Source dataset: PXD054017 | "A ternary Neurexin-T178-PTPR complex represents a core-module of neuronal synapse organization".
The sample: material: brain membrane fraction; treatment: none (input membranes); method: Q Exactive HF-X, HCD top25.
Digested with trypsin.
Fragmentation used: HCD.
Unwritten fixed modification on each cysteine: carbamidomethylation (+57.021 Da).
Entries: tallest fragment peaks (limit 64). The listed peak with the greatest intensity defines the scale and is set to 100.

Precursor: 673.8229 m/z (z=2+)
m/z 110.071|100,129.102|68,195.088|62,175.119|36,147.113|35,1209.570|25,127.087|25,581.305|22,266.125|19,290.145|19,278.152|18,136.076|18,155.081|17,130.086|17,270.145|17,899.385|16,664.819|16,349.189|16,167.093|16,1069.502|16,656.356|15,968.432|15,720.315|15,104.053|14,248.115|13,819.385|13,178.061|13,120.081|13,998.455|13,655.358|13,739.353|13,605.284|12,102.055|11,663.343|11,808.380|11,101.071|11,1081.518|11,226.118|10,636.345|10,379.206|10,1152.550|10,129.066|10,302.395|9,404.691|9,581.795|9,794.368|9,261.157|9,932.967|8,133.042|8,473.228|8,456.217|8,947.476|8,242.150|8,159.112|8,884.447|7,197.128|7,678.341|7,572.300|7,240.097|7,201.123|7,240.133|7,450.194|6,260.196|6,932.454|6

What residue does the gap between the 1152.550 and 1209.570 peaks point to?
The gap amounts to 57.020; the matching residue is glycine (G) at residue mass 57.021.

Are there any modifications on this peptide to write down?
None.

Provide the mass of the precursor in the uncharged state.
Neutral mass = 2 × (m/z − 1.00728) = 1345.631 Da.

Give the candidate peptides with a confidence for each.
HGALSCLCVAMK (confidence 99%)

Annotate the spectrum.
internal GA-CO 101.071, imm M 104.053, imm H 110.071, internal GA 129.066, y1-H2O 129.102, y1-NH3 130.086, imm C(cam) 133.042, y1 147.113, a2 167.093, b2 195.088, internal LS 201.123, internal GAL 242.150, b3-H2O 248.115, b3 266.125, y2 278.152, y3 349.189, b4 379.206, b8++ 450.194, y11++ 605.284, parent-H2O++ 664.819, b7 739.353, b8 899.385, y8 968.432, b9 998.455, b10 1069.502, y9 1081.518, y10 1152.550, y11 1209.570